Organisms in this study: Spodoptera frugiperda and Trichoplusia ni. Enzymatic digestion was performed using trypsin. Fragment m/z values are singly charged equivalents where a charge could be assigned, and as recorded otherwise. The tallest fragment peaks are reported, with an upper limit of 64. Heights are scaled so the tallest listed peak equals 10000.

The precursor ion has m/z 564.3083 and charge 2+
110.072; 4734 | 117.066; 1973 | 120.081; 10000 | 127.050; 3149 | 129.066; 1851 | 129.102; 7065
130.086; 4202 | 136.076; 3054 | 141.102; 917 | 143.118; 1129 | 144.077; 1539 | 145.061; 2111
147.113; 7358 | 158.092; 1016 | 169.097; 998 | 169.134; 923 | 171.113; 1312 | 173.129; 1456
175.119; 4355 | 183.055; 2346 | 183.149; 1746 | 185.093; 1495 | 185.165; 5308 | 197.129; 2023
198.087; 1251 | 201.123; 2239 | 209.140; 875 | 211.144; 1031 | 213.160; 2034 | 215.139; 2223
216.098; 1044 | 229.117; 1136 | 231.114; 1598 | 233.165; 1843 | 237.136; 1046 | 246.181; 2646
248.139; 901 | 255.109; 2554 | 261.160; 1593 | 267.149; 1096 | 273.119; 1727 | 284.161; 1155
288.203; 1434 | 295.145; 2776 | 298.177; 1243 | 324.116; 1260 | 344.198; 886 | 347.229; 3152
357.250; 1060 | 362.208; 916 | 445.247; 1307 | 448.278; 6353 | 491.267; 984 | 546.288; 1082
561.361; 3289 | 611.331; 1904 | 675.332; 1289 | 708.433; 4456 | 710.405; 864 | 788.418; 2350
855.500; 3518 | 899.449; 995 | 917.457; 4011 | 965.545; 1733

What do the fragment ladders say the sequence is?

The precursor at m/z 564.3083, charge 2+, has a neutral mass of 1126.602 Da.

y series read C-terminus first; origin at water plus a proton (19.018):
y1 147.113: +128.095 = K
y2 246.181: +99.068 = V
y3 347.229: +101.048 = T
y4 448.278: +101.049 = T
y5 561.361: +113.083 = L/I
y6 708.433: +147.072 = F
y7 855.500: +147.067 = F
Last y ion to MH+: 272.11 = a gap of unknown composition

b ladder (N-terminus first), start = proton (1.007):
b2 145.061: +144.054 = tentatively G + S, order unknown
b3 273.119: +128.058 = Q

These singly charged ions give only part of the sequence: <gap 144.054>QFFLTTVK. L is written for L/I.

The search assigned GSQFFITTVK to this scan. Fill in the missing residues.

The gap of 144.054 is GS, calculated 144.053.
The peptide's calculated mass is 1126.602 Da.

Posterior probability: 99%
Identified fragments:
mz,ion
120.081,imm. F
147.113,y1
129.102,y1-H2O
448.278,y4
708.433,y6
130.086,y1-NH3
855.500,y7
561.361,y5
347.229,y3
127.050,b2-H2O
246.181,y2
255.109,b3-H2O
145.061,b2
117.066,a2
965.545,y8-H2O
273.119,b3
362.208,int(FIT)
344.198,int(FIT-H2O)